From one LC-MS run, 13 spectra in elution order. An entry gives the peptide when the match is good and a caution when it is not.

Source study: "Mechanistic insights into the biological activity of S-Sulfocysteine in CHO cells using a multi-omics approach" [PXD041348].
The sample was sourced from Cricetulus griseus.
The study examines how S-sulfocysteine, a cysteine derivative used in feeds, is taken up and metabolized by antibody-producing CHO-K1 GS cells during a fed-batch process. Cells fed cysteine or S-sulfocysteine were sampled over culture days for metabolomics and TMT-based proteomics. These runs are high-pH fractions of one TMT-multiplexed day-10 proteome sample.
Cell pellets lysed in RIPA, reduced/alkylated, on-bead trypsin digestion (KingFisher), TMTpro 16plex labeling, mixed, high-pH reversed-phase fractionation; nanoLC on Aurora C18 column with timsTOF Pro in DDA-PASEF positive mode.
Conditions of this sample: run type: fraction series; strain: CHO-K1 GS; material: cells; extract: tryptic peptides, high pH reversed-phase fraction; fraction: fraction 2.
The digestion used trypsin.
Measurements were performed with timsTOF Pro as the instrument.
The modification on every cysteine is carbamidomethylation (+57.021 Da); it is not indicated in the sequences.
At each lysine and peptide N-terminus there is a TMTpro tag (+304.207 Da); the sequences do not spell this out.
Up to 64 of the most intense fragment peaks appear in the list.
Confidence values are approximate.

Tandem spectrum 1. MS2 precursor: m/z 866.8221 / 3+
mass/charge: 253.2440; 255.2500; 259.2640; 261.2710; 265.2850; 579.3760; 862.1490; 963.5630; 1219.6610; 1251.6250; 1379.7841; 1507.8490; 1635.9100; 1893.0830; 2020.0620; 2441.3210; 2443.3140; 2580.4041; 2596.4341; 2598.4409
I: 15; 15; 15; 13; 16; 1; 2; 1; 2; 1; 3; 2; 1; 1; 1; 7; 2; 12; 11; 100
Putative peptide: EKEQQQQQQQQQK (confidence 90%)
Calculated mass: 2597.4343 Da
Bond coverage: 4 of 12
Protein match: ATP-binding cassette sub-family F member 1 (Abcf1, A0A9J7J6T0)
Location: 61-73
Precursor neutral mass: 2597.444 Da
Residues the ladder does not order: E1-Q6, Q12-K13
Fragment ions:
579.3760,y(2)
963.5630,y(5)
1219.6610,y(7)
1379.7841,b(6)
1507.8490,b(7)
1635.9100,b(8)
2020.0620,b(11)
2598.4409,parent

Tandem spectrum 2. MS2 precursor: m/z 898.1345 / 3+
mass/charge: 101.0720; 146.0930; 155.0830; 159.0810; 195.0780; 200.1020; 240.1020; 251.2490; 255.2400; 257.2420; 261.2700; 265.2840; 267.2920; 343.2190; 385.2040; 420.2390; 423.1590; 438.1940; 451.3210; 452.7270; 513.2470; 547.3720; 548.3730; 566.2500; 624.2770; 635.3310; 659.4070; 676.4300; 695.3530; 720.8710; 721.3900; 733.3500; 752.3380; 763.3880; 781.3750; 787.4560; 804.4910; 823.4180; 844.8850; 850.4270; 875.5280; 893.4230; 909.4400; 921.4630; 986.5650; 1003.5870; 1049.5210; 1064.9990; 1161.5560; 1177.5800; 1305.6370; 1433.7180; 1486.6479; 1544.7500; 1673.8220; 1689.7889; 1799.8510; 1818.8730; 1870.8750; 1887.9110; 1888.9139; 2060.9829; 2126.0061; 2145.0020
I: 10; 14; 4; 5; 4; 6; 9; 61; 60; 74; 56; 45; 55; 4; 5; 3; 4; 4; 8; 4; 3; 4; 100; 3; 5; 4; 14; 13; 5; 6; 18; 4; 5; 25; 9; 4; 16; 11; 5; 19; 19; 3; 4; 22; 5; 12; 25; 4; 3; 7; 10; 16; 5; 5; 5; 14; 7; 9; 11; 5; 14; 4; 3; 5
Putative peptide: DSQQSAQQQQQQQAQQPK (confidence 99%)
Calculated mass: 2691.3822 Da
Bond coverage: 14 of 17
Precursor neutral mass: 2691.382 Da
Residues the ladder does not order: S2-Q3
Fragment ions:
451.3210,y(1)
548.3730,y(2)
676.4300,y(3)
804.4910,y(4)
875.5280,y(5)
1003.5870,y(6)
420.2390,b(1)
635.3310,b(3)
763.3880,b(4)
850.4270,b(5)
921.4630,b(6)
1049.5210,b(7)
1177.5800,b(8)
1305.6370,b(9)
1689.7889,b(12)
1888.9139,b(14)
2145.0020,b(16)
659.4070,y(3)-NH3
787.4560,y(4)-NH3
986.5650,y(6)-NH3
1544.7500,b(11)-NH3
1799.8510,b(13)-H2O
1870.8750,b(14)-H2O
200.1020,internal AQ
101.0720,immonium Q

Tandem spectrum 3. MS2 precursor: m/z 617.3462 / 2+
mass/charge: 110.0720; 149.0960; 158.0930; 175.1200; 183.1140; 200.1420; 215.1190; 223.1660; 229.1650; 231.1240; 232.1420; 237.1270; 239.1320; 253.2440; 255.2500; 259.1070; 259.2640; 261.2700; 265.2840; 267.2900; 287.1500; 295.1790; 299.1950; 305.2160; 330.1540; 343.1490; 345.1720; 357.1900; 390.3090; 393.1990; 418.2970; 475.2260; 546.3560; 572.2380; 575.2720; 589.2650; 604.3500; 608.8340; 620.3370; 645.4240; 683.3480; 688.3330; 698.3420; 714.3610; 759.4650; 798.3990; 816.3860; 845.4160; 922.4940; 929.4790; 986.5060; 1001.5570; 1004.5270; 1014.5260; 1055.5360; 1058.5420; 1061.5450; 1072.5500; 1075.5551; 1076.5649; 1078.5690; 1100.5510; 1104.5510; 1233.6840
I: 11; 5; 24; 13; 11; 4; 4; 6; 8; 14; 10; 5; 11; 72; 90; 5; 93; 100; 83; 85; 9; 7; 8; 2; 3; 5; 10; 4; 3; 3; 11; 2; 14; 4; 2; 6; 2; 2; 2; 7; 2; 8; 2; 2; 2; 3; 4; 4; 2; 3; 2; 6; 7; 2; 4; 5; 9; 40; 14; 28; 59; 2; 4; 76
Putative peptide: LQVNQDGR (confidence 90%)
Calculated mass: 1232.6798 Da
Bond coverage: 6 of 7
Precursor neutral mass: 1232.678 Da
Residues the ladder does not order: Q5-D6
Fragment ions:
175.1200,y(1)
232.1420,y(2)
475.2260,y(4)
589.2650,y(5)
688.3330,y(6)
816.3860,y(7)
418.2970,b(1)
546.3560,b(2)
645.4240,b(3)
759.4650,b(4)
158.0930,y(1)-NH3
572.2380,y(5)-NH3
798.3990,y(7)-H2O
390.3090,a(1)
608.8340,parent-NH3 2+
1233.6840,parent
305.2160,tag ion

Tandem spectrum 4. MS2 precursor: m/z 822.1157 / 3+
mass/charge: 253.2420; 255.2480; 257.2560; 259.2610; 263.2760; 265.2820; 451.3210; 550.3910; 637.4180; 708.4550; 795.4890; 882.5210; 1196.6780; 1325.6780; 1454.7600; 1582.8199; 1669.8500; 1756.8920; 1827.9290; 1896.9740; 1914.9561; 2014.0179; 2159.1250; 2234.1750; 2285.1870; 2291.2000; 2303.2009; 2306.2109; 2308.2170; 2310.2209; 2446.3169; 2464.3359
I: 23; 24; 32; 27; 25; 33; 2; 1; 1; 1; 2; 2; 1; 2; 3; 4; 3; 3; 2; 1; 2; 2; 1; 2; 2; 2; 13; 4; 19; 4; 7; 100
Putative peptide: NEKSEEEQSSASVK (confidence 90%)
Calculated mass: 2463.3274 Da
Bond coverage: 8 of 13
Precursor neutral mass: 2463.325 Da
Residues the ladder does not order: N1-E5
Fragment ions:
451.3210,y(1)
550.3910,y(2)
637.4180,y(3)
708.4550,y(4)
795.4890,y(5)
882.5210,y(6)
1196.6780,b(5)
1454.7600,b(7)
1582.8199,b(8)
1669.8500,b(9)
1756.8920,b(10)
1827.9290,b(11)
1914.9561,b(12)
2014.0179,b(13)
2464.3359,parent

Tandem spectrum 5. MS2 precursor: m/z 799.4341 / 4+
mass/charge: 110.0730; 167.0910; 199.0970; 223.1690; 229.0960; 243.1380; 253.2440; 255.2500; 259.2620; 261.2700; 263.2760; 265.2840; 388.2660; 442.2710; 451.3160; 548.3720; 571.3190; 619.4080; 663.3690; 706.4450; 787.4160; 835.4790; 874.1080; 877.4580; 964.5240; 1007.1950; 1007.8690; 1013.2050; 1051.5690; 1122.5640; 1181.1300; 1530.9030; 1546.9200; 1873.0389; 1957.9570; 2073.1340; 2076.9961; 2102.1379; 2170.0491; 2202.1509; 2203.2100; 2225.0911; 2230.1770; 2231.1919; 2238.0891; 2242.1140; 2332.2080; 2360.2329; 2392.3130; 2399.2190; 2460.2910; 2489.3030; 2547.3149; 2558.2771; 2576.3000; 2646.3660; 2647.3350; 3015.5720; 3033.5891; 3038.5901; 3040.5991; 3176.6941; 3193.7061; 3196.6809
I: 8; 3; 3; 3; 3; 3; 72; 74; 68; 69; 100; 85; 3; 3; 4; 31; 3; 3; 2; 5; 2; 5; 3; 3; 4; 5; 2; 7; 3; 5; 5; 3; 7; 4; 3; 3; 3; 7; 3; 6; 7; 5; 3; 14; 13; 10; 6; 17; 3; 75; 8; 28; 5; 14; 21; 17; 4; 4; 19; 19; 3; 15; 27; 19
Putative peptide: ADREPAAVKPTENNEEESAPK (confidence 90%)
Calculated mass: 3193.7037 Da
Bond coverage: 9 of 20
Protein match: Eukaryotic translation initiation factor 5B (Eif5b, A0A8C2LV21)
Location: 74-94
Precursor neutral mass: 3193.707 Da
Residues the ladder does not order: A1-K9, P10-N13
Fragment ions:
451.3160,y(1)
548.3720,y(2)
619.4080,y(3)
706.4450,y(4)
835.4790,y(5)
964.5240,y(6)
1546.9200,b(9)
663.3690,b(13) 3+
2102.1379,b(14)
1051.5690,b(14) 2+
2231.1919,b(15)
2360.2329,b(16)
787.4160,b(16) 3+
2489.3030,b(17)
2576.3000,b(18)
2647.3350,b(19)
2558.2771,b(18)-H2O

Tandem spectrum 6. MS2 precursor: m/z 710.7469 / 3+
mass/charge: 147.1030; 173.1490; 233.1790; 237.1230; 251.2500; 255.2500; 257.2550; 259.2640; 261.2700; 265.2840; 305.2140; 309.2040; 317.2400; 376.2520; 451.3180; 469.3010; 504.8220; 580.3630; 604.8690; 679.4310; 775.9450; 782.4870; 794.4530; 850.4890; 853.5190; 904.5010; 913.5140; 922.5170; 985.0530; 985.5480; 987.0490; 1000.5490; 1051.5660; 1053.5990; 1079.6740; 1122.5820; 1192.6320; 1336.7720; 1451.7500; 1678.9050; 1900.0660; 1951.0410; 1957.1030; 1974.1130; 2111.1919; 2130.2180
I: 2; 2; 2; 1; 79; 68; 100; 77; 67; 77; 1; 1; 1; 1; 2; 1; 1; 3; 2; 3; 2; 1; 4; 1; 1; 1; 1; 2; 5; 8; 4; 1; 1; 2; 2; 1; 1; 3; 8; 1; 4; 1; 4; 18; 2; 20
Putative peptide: AKEAAEQDVEK (confidence 90%)
Calculated mass: 2129.2150 Da
Bond coverage: 9 of 10
Precursor neutral mass: 2129.219 Da
Residues the ladder does not order: K2-E3
Fragment ions:
451.3180,y(1)
580.3630,y(2)
679.4310,y(3)
794.4530,y(4)
922.5170,y(5)
1051.5660,y(6)
1122.5820,y(7)
376.2520,b(1)
469.3010,b(3) 2+
504.8220,b(4) 2+
1079.6740,b(5)
604.8690,b(6) 2+
1336.7720,b(7)
775.9450,b(9) 2+
904.5010,y(5)-H2O
2130.2180,parent
305.2140,tag ion

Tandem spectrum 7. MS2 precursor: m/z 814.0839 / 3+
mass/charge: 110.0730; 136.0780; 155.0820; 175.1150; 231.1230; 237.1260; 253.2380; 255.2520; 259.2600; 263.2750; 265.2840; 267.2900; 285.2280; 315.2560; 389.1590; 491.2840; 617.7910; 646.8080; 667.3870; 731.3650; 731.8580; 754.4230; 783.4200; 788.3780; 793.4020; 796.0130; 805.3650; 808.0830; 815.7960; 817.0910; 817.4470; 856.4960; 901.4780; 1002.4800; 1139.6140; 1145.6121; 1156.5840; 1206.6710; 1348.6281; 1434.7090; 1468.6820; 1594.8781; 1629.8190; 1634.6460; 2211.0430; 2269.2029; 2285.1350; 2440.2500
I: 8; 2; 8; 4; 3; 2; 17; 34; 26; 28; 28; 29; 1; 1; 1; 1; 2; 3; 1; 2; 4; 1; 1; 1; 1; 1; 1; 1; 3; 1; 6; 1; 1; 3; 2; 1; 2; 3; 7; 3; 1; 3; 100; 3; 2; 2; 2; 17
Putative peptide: YVCEGPSHGGLPGASSEK (confidence 90%)
Calculated mass: 2439.2350 Da
Bond coverage: 5 of 17
Precursor neutral mass: 2439.230 Da
Residues the ladder does not order: Y1-H8, P12-A14, S16-K18
Fragment ions:
667.3870,y(3)
754.4230,y(4)
1206.6710,y(10)
617.7910,b(8) 2+
1348.6281,b(10)
731.3650,b(11) 2+
808.0830,parent-H2O 3+
2440.2500,parent
110.0730,immonium H
136.0780,immonium Y

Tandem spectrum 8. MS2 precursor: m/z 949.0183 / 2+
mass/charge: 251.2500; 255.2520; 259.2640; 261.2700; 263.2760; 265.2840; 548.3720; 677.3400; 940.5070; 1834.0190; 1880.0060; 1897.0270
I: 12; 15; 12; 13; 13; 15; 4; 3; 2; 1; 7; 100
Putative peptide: NEEPYGQLNPK (confidence 60%)
Precursor neutral mass: 1896.022 Da
Fragment ions:
548.3720,y(2)
677.3400,b(3)
940.5070,parent-NH3 2+
1897.0270,parent

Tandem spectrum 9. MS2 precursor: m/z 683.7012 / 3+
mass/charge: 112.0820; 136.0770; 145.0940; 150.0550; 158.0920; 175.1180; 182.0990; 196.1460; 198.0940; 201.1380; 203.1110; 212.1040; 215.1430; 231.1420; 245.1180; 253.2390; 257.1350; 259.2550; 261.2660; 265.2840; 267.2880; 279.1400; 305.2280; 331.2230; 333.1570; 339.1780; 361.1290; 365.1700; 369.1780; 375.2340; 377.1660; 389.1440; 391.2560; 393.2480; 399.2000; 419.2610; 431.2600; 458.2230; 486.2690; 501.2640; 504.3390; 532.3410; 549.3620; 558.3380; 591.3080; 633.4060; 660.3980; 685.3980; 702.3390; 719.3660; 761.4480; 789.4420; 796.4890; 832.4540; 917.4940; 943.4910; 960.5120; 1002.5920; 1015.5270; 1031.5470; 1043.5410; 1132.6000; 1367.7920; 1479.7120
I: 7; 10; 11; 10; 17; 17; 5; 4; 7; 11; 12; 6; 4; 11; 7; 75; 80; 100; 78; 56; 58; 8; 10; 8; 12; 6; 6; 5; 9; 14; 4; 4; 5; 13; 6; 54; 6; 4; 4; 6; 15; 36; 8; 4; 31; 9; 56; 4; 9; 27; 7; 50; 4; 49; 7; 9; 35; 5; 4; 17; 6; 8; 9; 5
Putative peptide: NLQEQTAQLQSELSR (confidence 99%)
Calculated mass: 2048.0823 Da
Bond coverage: 12 of 14
Precursor neutral mass: 2048.082 Da
Residues the ladder does not order: S11-E12, L13-S14
Fragment ions:
175.1180,y(1)
375.2340,y(3)
591.3080,y(5)
719.3660,y(6)
832.4540,y(7)
960.5120,y(8)
1031.5470,y(9)
1132.6000,y(10)
419.2610,b(1)
532.3410,b(2)
660.3980,b(3)
789.4420,b(4)
917.4940,b(5)
158.0920,y(1)-NH3
486.2690,y(4)-H2O
702.3390,y(6)-NH3
943.4910,y(8)-NH3
391.2560,a(1)
504.3390,a(2)
761.4480,a(4)
458.2230,internal LQSE

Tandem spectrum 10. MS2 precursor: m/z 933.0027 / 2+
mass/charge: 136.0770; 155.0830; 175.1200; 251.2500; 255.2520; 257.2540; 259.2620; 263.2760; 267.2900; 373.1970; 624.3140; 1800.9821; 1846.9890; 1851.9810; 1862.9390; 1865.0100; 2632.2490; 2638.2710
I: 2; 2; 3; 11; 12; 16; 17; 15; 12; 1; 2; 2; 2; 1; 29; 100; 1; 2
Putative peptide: LQELENYPGIQTR (confidence 60%)
Precursor neutral mass: 1863.991 Da
Fragment ions:
175.1200,y(1)
1865.0100,parent
136.0770,immonium Y

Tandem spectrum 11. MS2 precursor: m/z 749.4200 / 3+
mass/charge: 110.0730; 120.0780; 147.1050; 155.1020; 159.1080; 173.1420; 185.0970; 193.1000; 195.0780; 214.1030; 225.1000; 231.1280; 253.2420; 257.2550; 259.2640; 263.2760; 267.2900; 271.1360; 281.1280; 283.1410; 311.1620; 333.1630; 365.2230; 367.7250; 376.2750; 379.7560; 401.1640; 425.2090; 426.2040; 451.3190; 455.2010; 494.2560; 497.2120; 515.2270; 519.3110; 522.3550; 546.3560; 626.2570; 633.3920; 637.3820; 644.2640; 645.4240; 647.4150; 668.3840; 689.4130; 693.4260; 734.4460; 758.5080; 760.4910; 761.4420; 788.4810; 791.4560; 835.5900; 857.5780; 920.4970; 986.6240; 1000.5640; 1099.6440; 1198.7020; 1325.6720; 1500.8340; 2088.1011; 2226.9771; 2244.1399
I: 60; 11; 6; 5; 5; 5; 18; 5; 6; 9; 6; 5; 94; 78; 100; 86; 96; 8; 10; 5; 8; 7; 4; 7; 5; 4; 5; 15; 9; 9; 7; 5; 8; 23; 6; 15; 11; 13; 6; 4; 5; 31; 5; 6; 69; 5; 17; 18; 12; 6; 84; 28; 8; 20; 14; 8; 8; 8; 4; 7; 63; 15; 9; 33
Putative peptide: VDIGVPDVNIEGPDAK (confidence 99%)
Calculated mass: 2245.2451 Da
Bond coverage: 10 of 15
Protein match: Neuroblast differentiation-associated protein AHNAK isoform X20 (Ahnak, A0A9J7GVT0)
Location: 1544-1559
Precursor neutral mass: 2245.238 Da
Residues the ladder does not order: V1-D2, I3-G4, P6-D7, V8-I10
Fragment ions:
451.3190,y(1)
522.3550,y(2)
637.3820,y(3)
367.7250,y(4) 2+
791.4560,y(5)
920.4970,y(6)
519.3110,b(2)
689.4130,b(4)
788.4810,b(5)
1000.5640,b(7)
760.4910,a(5)

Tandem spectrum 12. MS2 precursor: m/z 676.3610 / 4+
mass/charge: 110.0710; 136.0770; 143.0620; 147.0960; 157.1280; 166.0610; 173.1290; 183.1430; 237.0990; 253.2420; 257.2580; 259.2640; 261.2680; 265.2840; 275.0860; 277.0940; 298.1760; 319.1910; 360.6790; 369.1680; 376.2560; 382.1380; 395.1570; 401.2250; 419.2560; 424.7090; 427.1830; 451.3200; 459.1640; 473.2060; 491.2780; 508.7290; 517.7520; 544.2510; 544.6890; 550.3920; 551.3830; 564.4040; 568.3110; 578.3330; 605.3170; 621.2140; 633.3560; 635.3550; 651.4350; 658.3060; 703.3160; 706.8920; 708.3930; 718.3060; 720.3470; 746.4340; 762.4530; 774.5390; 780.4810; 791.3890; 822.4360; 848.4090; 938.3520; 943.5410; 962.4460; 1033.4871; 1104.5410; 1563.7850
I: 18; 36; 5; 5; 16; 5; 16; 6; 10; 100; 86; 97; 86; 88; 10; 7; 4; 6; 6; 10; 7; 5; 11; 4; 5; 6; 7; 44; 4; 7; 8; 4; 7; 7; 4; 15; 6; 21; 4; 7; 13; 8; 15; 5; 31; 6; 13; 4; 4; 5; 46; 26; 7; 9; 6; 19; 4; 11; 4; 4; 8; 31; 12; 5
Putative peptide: ADNDAGNAAIDSLLNYETVK (confidence 99%)
Calculated mass: 2701.4056 Da
Bond coverage: 14 of 19
Protein match: Iron-sulfur clusters transporter ABCB7, mitochondrial (Abcb7, A0A8C2MFD7)
Location: 325-344
Precursor neutral mass: 2701.415 Da
Residues the ladder does not order: I10-N15
Fragment ions:
451.3200,y(1)
550.3920,y(2)
651.4350,y(3)
780.4810,y(4)
943.5410,y(5)
376.2560,b(1)
491.2780,b(2)
605.3170,b(3)
720.3470,b(4)
791.3890,b(5)
848.4090,b(6)
962.4460,b(7)
1033.4871,b(8)
1104.5410,b(9)
703.3160,b(4)-NH3
136.0770,immonium Y

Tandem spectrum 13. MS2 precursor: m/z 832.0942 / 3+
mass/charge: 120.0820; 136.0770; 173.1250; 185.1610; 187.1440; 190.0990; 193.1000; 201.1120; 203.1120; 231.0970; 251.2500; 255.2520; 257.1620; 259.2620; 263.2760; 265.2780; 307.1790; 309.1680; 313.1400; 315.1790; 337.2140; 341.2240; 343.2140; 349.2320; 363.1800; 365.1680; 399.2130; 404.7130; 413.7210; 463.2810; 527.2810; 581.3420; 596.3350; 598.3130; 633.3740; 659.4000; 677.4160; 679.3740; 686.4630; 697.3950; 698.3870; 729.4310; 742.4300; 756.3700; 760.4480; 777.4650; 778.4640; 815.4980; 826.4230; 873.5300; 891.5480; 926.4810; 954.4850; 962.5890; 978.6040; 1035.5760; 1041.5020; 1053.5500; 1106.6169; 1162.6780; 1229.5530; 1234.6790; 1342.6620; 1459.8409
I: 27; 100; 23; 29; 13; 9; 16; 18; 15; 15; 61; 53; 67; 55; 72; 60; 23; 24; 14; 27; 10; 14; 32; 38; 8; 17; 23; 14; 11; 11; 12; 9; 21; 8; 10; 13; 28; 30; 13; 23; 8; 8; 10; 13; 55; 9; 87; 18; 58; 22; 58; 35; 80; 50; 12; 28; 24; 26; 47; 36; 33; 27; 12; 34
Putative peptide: AGYTEQVVIGMDVAASEFFR (confidence 99%)
Calculated mass: 2493.2535 Da
Bond coverage: 10 of 19
Precursor neutral mass: 2493.261 Da
Residues the ladder does not order: A1-Y3, G10-M11, V13-A14, A15-R20
Fragment ions:
756.3700,y(6)
926.4810,y(8)
1041.5020,y(9)
1229.5530,y(11)
1342.6620,y(12)
596.3350,b(3)
697.3950,b(4)
826.4230,b(5)
954.4850,b(6)
1053.5500,b(7)
679.3740,b(4)-H2O
120.0820,immonium F
136.0770,immonium Y
Likely also present: TGLTTLAQAVQAGYEVTVLVR (3+), giving b(2) 463.2810, b(4) 677.4160, b(5) 778.4640, y(7) 815.4980, b(6) 891.5480, b(7) 962.5890, y(10) 1106.6169, y(11) 1234.6790, b(12) 1459.8409